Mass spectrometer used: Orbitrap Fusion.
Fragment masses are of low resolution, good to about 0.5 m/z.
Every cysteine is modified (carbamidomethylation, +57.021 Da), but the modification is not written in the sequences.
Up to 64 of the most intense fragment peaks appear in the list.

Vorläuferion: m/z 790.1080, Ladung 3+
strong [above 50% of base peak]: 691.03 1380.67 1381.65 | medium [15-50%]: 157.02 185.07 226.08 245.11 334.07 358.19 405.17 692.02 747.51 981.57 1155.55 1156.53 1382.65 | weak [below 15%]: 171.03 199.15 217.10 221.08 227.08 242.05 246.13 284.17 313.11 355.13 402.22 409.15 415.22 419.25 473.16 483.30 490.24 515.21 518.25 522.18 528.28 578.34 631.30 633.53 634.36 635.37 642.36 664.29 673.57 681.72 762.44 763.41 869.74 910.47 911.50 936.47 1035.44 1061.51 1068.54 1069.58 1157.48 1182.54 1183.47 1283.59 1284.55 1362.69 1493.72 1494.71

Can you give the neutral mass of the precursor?
It comes to 2367.302 Da, via (m/z − 1.00728) × 3.

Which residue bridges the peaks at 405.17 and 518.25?
Gap of 113.08 observed, consistent with residue mass 113.08 for leucine or isoleucine (L/I).

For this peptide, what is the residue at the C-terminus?
The residue is arginine (R).

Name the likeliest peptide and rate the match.
ALYGLLMLLPQSSAFQLLSHR[Label:13C(6)15N(4)]
Assignment confidence: 0.99

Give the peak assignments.
* 409.15 = y3
* 522.18 = y4
* 763.41 = y6
* 910.47 = y7
* 981.57 = y8
* 1068.54 = y9
* 1155.55 = y10
* 578.34 = y10++
* 1283.59 = y11
* 1380.67 = y12
* 691.03 = y12++
* 1493.72 = y13
* 747.51 = y13++
* 869.74 = y15++
* 405.17 = b4
* 518.25 = b5
* 631.30 = b6
* 762.44 = b7
* 633.53 = y11-H2O++
* 1362.69 = y12-H2O
* 681.72 = y12-H2O++
* 157.02 = a2
* 490.24 = a5
* 185.07 = y1 or b2
* 911.50 = y7 M+1
* 1069.58 = y9 M+1
* 1156.53 = y10 M+1
* 1284.55 = y11 M+1
* 1381.65 = y12 M+1
* 1494.71 = y13 M+1